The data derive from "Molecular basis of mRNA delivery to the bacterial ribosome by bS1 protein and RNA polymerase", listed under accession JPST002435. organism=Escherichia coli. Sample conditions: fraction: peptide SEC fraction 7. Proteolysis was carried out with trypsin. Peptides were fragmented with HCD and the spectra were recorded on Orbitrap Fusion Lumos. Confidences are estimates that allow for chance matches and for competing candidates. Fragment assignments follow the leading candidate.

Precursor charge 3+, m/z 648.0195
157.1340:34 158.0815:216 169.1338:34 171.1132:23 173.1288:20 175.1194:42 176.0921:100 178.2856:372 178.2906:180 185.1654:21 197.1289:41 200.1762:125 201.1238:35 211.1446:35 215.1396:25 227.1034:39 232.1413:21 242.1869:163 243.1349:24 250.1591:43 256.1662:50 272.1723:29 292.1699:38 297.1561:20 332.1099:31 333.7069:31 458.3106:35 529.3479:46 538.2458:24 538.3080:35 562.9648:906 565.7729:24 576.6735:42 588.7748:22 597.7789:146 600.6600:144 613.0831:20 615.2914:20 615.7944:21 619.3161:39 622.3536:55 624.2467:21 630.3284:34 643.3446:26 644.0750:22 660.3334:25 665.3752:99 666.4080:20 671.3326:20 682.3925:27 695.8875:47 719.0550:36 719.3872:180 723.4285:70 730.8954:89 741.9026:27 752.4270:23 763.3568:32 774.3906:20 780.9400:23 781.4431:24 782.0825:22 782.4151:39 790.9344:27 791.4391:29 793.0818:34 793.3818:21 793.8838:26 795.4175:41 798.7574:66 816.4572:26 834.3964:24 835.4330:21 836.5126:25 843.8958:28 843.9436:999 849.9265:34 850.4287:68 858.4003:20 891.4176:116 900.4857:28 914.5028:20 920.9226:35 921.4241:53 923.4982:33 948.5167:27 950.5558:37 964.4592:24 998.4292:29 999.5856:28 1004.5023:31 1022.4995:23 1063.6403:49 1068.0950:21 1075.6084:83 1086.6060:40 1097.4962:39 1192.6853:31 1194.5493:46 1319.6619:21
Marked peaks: 175.12 is y1, 232.14 is y2, 256.17 is b3, 333.71 is y6^2, 458.31 is y4, 529.35 is y5, 562.96 is y15^3, 600.66 is y16^3, 624.25 is internal PEMHE, 665.38 is y12^2, 666.41 is y6, 723.43 is y7, 730.90 is y13^2, 795.42 is y14^2, 835.43 is y15-NH3^2, 836.51 is y8, 843.94 is y15^2, 900.49 is y16^2, 950.56 is y9, 1063.64 is y10, 1192.69 is y11
What it could be:
1. AAIPEMHELNIGHAIIGR (very high)
Matched intensity: 43%; Bond coverage: 15 of 17; Organism: Escherichia coli; Measured neutral mass: 1941.037 Da